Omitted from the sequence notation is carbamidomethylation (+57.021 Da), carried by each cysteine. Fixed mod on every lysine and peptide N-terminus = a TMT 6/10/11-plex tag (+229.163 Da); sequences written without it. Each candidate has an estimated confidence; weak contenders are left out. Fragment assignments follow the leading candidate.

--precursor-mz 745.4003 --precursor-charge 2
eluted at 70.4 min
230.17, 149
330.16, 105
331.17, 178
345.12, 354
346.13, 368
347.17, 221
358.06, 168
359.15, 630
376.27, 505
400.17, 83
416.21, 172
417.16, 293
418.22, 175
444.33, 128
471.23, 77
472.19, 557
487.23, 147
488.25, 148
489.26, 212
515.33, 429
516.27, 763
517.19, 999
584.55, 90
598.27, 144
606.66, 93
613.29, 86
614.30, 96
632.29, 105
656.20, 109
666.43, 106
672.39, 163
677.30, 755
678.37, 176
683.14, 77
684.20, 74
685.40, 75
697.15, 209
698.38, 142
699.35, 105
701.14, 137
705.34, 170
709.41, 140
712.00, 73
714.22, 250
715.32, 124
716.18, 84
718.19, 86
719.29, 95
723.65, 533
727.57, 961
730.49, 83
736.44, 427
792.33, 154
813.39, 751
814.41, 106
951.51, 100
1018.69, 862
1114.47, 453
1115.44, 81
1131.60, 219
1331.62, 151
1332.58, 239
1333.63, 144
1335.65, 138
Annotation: a1 (331.17), b1 (359.15), y1 (376.27), a2 (444.33), b2 (472.19), y3 (677.30), y3 isotope (678.37), prec-H2O++ (736.44), y4 (792.33), b5 (813.39), b5 isotope (814.41), b7 (1114.47), b7 isotope (1115.44), y7 (1131.60)
Assignment: ELPEDWDK [95%]
Mods: only the fixed ones; Elemental formula: C62[13C]8H106N12[15N]2O21; Calculated monoisotopic mass: 1488.7866 Da; Bonds covered: 5 of 7; Protein's organism: Homo sapiens; Stretches of unproven order: P3-E4, W6-D7

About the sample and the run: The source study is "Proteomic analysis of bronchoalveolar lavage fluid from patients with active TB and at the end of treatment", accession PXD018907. The sample is from Homo sapiens. Recorded for this sample: material: bronchoalveolar lavage fluid supernatant; mixed groups: active TB pretreatment and end of treatment in one TMT set; extract: albumin and IgG depleted, C18 StageTip fractionated peptides; fraction: fraction 1. The peptides result from digestion with trypsin. Instrument used: Orbitrap Fusion Lumos. Fragmentation used: CID. The fragment scans are low resolution (about ±0.5 m/z).